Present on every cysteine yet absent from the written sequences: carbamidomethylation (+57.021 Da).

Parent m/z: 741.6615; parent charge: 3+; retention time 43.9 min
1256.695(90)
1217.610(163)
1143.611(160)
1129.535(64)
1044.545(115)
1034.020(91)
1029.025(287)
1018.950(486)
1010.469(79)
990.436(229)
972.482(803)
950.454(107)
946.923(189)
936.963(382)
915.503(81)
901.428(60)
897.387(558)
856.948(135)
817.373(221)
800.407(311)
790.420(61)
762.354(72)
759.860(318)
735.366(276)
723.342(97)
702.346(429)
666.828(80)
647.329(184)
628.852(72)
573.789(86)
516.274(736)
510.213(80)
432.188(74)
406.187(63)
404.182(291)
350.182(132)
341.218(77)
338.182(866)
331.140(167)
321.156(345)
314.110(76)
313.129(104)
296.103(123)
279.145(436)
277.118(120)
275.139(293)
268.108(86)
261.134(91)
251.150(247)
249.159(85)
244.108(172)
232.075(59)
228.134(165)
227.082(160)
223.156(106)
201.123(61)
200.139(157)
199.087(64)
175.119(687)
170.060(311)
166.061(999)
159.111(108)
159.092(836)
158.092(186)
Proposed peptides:
* WGSVCDDAWDLRDAAVACR | 99%
Intensity explained: 40%
Source protein: Soluble scavenger receptor cysteine-rich domain-containing protein SSC5D (SSC5D, A1L4H1)
Protein positions: 325-343
Precursor neutral mass: 2221.963 Da
Order taken from the database: L11-R12, A14-V16, A17-C18
Interpreted peaks:
y1-NH3	158.092
imm. W	159.092
y1	175.119
b2	244.108
b3-H2O	313.129
b3	331.140
y3	406.187
y9^2	516.274
y10^2	573.789
y6	647.329
y11^2	666.828
y12^2	702.346
y13^2	759.860
y7	762.354
y14^2	817.373
y15^2	897.387
y8-NH3	901.428
y16^2	946.923
y17^2	990.436
y18^2	1018.950
y10-NH3	1129.535

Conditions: Sample: Homo sapiens. The study tests a serum- and albumin-free culture approach for adipose-derived stem cells (ASCs) and uses it to assess how hypoxia changes the ASC proteome. ASCs from three donors were preconditioned for 24 h at 20 % or 1 % oxygen. Conditioned medium was split into a secretome (>30 kDa) and a peptidome (3–30 kDa) fraction, cell lysates gave the proteome, and each was measured in four biological replicates by label-free LC-MS/MS. Conditions of this sample: strain: primary adipose-derived stem cells; medium: StemPro E8 serum- and albumin-free medium; time: 24 h preconditioning; method: nanoUPLC C18 reversed phase, Q Exactive Plus, positive mode, label-free. Digest: trypsin. How were the ions fragmented? By HCD.